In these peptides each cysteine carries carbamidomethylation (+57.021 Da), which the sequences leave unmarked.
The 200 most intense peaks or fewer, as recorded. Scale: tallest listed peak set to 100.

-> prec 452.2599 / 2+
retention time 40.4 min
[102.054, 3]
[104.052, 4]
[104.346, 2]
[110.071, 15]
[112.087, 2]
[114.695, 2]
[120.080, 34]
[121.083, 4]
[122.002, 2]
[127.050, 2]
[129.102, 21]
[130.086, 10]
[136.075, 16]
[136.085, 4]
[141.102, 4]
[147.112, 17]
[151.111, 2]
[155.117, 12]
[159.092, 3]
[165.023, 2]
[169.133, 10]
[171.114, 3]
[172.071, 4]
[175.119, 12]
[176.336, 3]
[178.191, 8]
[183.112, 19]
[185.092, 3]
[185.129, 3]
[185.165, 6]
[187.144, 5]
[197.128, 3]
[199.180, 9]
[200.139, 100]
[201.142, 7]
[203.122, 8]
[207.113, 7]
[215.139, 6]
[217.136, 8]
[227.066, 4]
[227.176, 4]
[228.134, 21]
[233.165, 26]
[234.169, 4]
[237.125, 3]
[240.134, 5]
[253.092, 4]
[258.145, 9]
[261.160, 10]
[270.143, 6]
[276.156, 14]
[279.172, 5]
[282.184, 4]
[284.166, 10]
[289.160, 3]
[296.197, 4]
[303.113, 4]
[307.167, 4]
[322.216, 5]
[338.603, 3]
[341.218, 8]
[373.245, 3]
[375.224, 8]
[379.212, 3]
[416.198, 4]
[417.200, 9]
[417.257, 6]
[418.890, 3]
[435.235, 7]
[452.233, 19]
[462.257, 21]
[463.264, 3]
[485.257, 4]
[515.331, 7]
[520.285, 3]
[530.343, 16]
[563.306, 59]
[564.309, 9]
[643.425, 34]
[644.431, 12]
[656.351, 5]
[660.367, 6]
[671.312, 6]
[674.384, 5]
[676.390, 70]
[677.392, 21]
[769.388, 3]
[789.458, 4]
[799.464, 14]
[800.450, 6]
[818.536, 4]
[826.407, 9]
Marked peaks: 102.054 imm. E; 129.102 y1-H2O; 130.086 y1-NH3; 147.112 y1; 187.144 IT-CO internal; 197.128 IT-H2O internal; 199.180 LI-CO internal; 200.139 a2; 201.142 a2 iso1; 215.139 IT internal; 227.176 LI internal; 228.134 b2; 258.145 y2-H2O; 276.156 y2; 341.218 b3; 375.224 y3; 417.200 TSVE internal; 462.257 y4; 463.264 y4 iso1; 563.306 y5; 564.309 y5 iso1; 676.390 y6; 677.392 y6 iso1
Suggested sequence: NLITSVEK (confidence 99%)
PTMs: none | Elemental formula: C39H70N10O14 | Theoretical neutral mass: 902.5073 Da | Precursor error: -2.3 ppm | Explained intensity: 47% | From protein: Toll-like receptor 3 (TLR3, O15455) | Location: 620-627 | Species: Homo sapiens | Neutral mass: 902.505 Da

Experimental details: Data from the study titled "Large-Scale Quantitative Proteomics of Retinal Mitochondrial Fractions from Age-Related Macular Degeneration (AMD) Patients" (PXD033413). Material from Homo sapiens was analysed. Experimental condition: material: retinal pigment epithelium, organelle-enriched fraction; clinical group: early AMD (Minnesota Grading System stage 2). Proteins were proteolysed with trypsin. Acquisition was done on Orbitrap Fusion Lumos.